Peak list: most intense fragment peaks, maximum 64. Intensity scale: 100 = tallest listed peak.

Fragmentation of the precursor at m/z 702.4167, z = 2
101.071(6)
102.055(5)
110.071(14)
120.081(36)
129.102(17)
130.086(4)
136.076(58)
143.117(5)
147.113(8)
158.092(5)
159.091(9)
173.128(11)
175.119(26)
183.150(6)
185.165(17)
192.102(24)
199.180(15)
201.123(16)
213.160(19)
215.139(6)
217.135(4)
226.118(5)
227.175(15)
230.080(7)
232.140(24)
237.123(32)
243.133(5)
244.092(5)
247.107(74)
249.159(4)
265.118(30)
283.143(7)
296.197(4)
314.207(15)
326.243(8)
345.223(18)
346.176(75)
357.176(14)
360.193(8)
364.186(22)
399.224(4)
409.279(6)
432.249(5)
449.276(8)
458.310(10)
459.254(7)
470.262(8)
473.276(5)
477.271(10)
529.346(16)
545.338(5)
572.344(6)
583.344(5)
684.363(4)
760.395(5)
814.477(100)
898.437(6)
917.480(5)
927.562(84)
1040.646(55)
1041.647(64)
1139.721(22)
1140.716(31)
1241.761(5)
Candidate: YTVLLLD(+57.02)ALLGR
Probability: 0.75
Alternative assignments: another sequence or form 0.25
Observed mass: 1402.819 Da
Matched peaks:
136.08: immonium Y
158.09: y1-NH3
173.13: int(TV-CO)
175.12: y1
185.17: int(VL-CO)
199.18: int(LL-CO)
201.12: int(TV)
213.16: int(VL)
227.18: int(LL)
232.14: y2
237.12: a2
244.09: int(D(+57.02)A)
247.11: b2-H2O
265.12: b2
296.20: int(TVL-H2O)
314.21: int(TVL)
326.24: int(VLL)
345.22: y3
346.18: b3-H2O
357.18: int(LD(+57.02)A)
364.19: b3
399.22: int(LLD(+57.02))
449.28: a4
458.31: y4
470.26: int(LLD(+57.02)A)
477.27: b4
529.35: y5
572.34: b5-H2O
684.36: y6-NH3
814.48: y7
927.56: y8
1040.65: y9
1041.65: y9 isotope
1139.72: y10
1140.72: y10 isotope

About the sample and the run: Taxon: Mus musculus. Sample conditions: genotype: wild type; material: lung; extract: integral membrane fraction (carbonate-extracted); time: adult. Enzymatic digestion was performed using trypsin.